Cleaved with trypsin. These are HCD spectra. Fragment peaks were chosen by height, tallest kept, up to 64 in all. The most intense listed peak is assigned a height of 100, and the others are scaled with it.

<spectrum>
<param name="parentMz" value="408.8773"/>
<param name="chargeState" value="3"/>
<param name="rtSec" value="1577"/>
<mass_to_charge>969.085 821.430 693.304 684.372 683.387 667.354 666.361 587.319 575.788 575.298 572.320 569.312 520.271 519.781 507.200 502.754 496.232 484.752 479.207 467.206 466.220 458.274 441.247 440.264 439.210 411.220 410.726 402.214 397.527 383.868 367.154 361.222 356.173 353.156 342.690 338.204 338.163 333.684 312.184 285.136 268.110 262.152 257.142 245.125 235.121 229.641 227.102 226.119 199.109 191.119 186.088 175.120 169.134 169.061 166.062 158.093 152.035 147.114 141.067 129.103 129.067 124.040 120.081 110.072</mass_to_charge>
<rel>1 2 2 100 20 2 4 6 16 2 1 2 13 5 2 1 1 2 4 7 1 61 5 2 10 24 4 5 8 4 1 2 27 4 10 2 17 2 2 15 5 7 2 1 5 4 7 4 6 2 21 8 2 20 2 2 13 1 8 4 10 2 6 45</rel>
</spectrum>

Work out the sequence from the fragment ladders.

With m/z 408.8773 and charge 3+, the precursor has a neutral mass of 1223.610 Da.

Stepping through the y ions from the C-terminus, beginning from water plus a proton (19.018):
y1 175.120: +156.102 = R
y2 262.152: +87.032 = S
y3 361.222: +99.070 = V
y4 458.274: +97.052 = P
y5 587.319: +129.045 = maybe E
y6 684.372: +97.053 = P
y7 821.430: +137.058 = H
Subtract the last y ion from the whole peptide (MH+): 403.19 = an unassigned stretch

Sequence with mass gaps: [gap 403.19]HP[gap 129.045]PVSR.

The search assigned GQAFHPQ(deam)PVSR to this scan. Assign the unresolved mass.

The gap of 403.19 is GQAF, calculated 403.186.
The gap of 129.045 is Q(deam), calculated 129.043.
Its calculated mass is 1223.605 Da, and the precursor gives 1223.610.

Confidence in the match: almost certain, 99%
Labelled peaks: 110.07 -> imm. H | 120.08 -> imm. F | 158.09 -> a2 | 169.06 -> b2-NH3 | 175.12 -> y1 | 186.09 -> b2 | 199.11 -> internal PQ(deam)-CO | 227.10 -> internal PQ(deam) | 229.64 -> y4^2 | 235.12 -> internal HP | 245.13 -> y2-NH3 | 257.14 -> internal FH-CO | 262.15 -> y2 | 285.14 -> internal FH | 333.68 -> y6-H2O^2 | 342.69 -> y6^2 | 356.17 -> internal AFH | 361.22 -> y3 | 402.21 -> y7-H2O^2 | 411.22 -> y7^2 | 440.26 -> y4-H2O | 441.25 -> y4-NH3 | 458.27 -> y4 | 484.75 -> y8^2 | 520.27 -> y9^2 | 569.31 -> y5-H2O | 575.30 -> y10-H2O^2 | 575.79 -> y10-NH3^2 | 587.32 -> y5 | 666.36 -> y6-H2O | 684.37 -> y6 | 821.43 -> y7